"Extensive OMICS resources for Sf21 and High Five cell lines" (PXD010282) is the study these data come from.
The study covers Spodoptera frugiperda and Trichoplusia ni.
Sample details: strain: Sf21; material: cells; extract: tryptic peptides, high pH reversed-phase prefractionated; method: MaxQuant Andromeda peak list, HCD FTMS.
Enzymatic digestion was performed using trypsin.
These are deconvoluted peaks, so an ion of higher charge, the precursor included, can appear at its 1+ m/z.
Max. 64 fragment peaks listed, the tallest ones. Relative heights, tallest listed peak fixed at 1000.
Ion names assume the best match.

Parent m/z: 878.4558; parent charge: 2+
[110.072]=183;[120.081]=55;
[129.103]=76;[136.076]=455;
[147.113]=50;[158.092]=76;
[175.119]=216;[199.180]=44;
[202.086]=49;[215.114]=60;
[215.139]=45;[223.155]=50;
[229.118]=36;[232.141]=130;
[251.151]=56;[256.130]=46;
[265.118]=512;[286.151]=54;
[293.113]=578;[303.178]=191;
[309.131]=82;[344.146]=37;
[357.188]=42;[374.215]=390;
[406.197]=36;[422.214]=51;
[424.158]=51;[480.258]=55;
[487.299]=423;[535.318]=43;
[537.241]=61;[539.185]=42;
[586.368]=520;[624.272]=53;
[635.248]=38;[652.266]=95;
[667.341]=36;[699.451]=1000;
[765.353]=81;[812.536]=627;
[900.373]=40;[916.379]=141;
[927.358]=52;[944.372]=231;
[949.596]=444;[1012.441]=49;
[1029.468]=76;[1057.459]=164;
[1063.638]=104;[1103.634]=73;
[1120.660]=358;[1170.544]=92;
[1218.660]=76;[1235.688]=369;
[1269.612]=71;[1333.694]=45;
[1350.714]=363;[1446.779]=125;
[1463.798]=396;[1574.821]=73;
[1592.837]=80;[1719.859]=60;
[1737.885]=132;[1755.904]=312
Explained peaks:
ion	m/z
y7+	699.451
y8+	812.536
b2+	293.113
y6+	586.368
a2+	265.118
Y immonium	136.076
y9+	949.596
y5+	487.299
y14+	1463.798
y4+	374.215
y12+	1235.688
y13+	1350.714
y11+	1120.660
precursor+	1755.904
b8+	944.372
y1+	175.119
y3+	303.178
H immonium	110.072
b9+	1057.459
a8+	916.379
y2+	232.141
y14-NH3+	1446.779
y10+	1063.638
b10+	1170.544
GNH internal	309.131
y15+	1592.837
a9+	1029.468
y12-NH3+	1218.660
y1-NH3+	158.092
y11-NH3+	1103.634
y15-H2O+	1574.821
b11+	1269.612
y2-NH3+	215.114
HI internal	251.151
y3-NH3+	286.151
N[Deamidated]GNH internal	424.158
GNHI internal	422.214
HI-CO internal	223.155
y13-NH3+	1333.694
y4-NH3+	357.188
LDN[Deamidated] internal	344.146
y13-NH3++	667.341
b3+	406.197
LD internal	229.118
Shortlist:
- YELDN[Deamidated]GNHIIVLAAGR | secure, 99%
Elemental formula: C77H122N22O25 | Calculated mass: 1754.8951 Da | Explained intensity: 89% | Bond coverage: 15 of 15 | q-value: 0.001 | Protein's organism: Spodoptera frugiperda | Residues whose order the peaks leave open: none